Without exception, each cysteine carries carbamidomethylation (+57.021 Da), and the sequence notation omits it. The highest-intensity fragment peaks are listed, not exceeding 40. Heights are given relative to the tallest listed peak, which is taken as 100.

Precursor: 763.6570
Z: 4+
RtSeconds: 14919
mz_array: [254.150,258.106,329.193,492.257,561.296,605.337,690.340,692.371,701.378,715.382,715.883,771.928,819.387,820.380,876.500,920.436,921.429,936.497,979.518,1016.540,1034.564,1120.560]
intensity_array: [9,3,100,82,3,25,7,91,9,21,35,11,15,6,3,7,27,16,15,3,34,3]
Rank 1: VGAGGVM(+15.99)LPNHAPLVIAEQFGTLASLYPGR
Certainty: low
Runners-up: VGSGGVMLPNHAPLVIAEQFGTLASLYPGR - very low
Another sequence also explains some of the peaks.
Observed mass: 3050.599 Da
Explained peaks (top candidate): internal EQ 258.106 | y3 329.193 | y4 492.257 | y5 605.337 | y6 692.371 | b15++ 715.382 | b15++ iso1 715.883 | b16++ 771.928 | y8 876.500 | y10-H2O 1016.540 | y10 1034.564 | b12 1120.560

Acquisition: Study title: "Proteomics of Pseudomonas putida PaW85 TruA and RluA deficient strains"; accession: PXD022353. The sample under study is from Pseudomonas putida KT2440. The sample: strain: PaW85 (KT2440 isogenic); material: whole cells; genotype: truA deletion; medium: M9 glucose + casamino acids; time: mid-log phase. Proteolytic enzyme: trypsin. Data acquired on LTQ Orbitrap XL.